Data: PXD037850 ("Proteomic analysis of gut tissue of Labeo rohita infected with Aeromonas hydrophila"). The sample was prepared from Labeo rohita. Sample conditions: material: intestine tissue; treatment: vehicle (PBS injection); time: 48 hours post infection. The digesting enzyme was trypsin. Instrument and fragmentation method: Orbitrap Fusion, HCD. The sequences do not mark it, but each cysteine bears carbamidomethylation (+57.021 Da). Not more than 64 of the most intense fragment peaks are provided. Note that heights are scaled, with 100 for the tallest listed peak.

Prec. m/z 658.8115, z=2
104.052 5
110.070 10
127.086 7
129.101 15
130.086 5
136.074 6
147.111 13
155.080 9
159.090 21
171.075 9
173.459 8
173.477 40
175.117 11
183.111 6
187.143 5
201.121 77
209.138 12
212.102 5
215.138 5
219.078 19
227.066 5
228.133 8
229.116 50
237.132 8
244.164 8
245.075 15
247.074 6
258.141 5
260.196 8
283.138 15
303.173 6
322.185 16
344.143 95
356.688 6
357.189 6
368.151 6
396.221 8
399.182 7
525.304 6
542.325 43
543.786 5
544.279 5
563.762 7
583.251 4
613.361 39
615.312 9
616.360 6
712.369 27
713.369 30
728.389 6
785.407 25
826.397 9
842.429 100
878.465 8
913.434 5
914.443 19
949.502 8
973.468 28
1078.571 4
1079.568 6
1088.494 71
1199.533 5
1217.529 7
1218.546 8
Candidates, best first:
1. VEDMGGDAPNALK 0.99
Modifications: none
Chemical formula: C54H89N15O21S
Error: +0.5 ppm
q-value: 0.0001
Protein match: Cadherin-17 (H4Q32_017559, A0ABQ8LZ38)
Species: Labeo rohita
Precursor neutral mass: 1315.608 Da
Order taken from the database: P9-A11
Ion assignments:
| m/z | ion |
|---|---|
| 147.111 | y1 |
| 260.196 | y2 |
| 542.325 | y5 |
| 613.361 | y6 |
| 728.389 | y7 |
| 785.407 | y8 |
| 842.429 | y9 |
| 973.468 | y10 |
| 1088.494 | y11 |
| 1217.529 | y12 |
| 229.116 | b2 |
| 344.143 | b3 |
| 129.101 | y1-H2O |
| 130.086 | y1-NH3 |
| 1199.533 | y12-H2O |
| 201.121 | a2 |
| 212.102 | internal PN |
| 219.078 | internal DM-CO |
| 227.066 | internal ED-H2O |
| 245.075 | internal ED |
| 247.074 | internal DM |
| 283.138 | internal APN |
| 396.221 | internal PNAL |
| 104.052 | M immonium |